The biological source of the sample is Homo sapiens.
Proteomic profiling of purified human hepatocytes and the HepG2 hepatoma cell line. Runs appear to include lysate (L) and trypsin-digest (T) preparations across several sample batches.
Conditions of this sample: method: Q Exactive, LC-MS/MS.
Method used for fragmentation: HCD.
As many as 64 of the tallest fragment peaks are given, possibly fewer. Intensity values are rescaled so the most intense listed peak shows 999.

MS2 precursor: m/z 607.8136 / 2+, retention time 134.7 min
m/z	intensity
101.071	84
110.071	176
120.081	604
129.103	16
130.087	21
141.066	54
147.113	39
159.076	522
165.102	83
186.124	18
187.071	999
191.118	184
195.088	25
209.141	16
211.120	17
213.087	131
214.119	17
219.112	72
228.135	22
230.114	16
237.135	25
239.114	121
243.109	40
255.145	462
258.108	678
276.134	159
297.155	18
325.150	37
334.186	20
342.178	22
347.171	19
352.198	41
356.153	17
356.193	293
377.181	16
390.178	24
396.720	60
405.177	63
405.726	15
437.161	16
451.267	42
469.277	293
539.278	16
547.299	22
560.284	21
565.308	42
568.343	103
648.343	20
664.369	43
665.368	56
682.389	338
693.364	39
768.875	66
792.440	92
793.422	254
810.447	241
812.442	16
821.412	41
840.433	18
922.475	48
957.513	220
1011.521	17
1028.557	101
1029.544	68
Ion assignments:
| m/z | ion |
|---|---|
| 101.071 | imm Q |
| 110.071 | imm H |
| 120.081 | imm F |
| 159.076 | a2 |
| 186.124 | internal NV-CO |
| 187.071 | b2 |
| 191.118 | internal AF-CO |
| 211.120 | internal TH-CO |
| 214.119 | internal NV |
| 219.112 | internal AF |
| 230.114 | a3 |
| 237.135 | y2-H2O |
| 239.114 | internal TH |
| 243.109 | internal QN |
| 255.145 | y2 |
| 258.108 | b3 |
| 276.134 | internal FQ |
| 334.186 | internal LTH-H2O |
| 342.178 | internal QNV |
| 347.171 | internal AFQ |
| 352.198 | internal LTH |
| 356.193 | y3 |
| 377.181 | a4 |
| 390.178 | internal FQN |
| 396.720 | y7-H2O++ |
| 405.177 | b4 |
| 405.726 | y7++ |
| 451.267 | y4-H2O |
| 469.277 | y4 |
| 568.343 | y5 |
| 665.368 | y6-NH3 |
| 682.389 | y6 |
| 792.440 | y7-H2O |
| 793.422 | y7-NH3 |
| 810.447 | y7 |
| 957.513 | y8 |
| 1011.521 | y9-NH3 |
| 1028.557 | y9 |
Putative peptide: DAAFQNVLTHV
How sure: 0.99
Calculated mass: 1213.6091 Da | Precursor error: +2.9 ppm | Bond coverage: 8 of 10 | Protein match: Outer mitochondrial transmembrane helix translocase (ATAD1, Q8NBU5) | Residues: 348-358 | Species: Homo sapiens